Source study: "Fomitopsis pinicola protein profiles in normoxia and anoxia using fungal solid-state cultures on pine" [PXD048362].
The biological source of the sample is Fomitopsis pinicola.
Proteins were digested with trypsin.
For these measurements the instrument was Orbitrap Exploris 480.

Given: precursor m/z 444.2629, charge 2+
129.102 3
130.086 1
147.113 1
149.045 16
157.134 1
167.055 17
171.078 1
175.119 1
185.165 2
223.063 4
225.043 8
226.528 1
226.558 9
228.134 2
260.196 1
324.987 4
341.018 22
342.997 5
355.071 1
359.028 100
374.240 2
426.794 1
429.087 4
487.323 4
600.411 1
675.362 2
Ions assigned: 147.113 (y1) | 260.196 (y2) | 374.240 (y3) | 487.323 (y4) | 600.411 (y5) | 129.102 (y1-18) | 130.086 (y1-17)
Peptide: ESAIINLK, fairly confident, 90%
Elemental formula: C39H70N10O13 | Protein: ARM repeat-containing protein (FOMPIDRAFT_1021981, S8FSW9) | Protein positions: 457-464